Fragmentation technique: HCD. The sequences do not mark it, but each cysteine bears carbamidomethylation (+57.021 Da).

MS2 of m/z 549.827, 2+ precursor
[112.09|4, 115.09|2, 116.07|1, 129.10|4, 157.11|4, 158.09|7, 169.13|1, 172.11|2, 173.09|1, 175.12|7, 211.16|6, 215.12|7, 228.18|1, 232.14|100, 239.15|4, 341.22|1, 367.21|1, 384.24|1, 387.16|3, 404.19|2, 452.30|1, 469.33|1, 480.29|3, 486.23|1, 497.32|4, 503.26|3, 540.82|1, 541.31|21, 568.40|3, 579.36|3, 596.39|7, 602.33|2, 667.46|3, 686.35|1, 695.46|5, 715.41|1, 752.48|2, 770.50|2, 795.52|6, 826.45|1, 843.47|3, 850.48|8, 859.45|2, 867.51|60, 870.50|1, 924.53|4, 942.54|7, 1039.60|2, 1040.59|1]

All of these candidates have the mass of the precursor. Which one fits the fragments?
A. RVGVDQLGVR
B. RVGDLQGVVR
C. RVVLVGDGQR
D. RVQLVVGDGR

D, which is RVQLVVGDGR. Count the b and y ions that match: 4 for A, 5 for B, 4 for C and 15 for D.

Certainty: 0.99
Ions assigned: imm R-NH3 at 112.09, y1-H2O at 157.11, y1-NH3 at 158.09, y1 at 175.12, y2-NH3 at 215.12, a2 at 228.18, y2 at 232.14, b2-NH3 at 239.15, int. VQL at 341.22, b3-NH3 at 367.21, b3 at 384.24, y4-NH3 at 387.16, y4 at 404.19, a4 at 469.33, b4-NH3 at 480.29, y5-NH3 at 486.23, b4 at 497.32, y5 at 503.26, p-H2O(2+) at 540.82, p-NH3(2+) at 541.31, a5 at 568.40, b5-NH3 at 579.36, b5 at 596.39, y6 at 602.33, a6 at 667.46, b6 at 695.46, y7 at 715.41, b7 at 752.48, y8-NH3 at 826.45, y8 at 843.47, b8-NH3 at 850.48, b8 at 867.51, b9 at 924.53, y9 at 942.54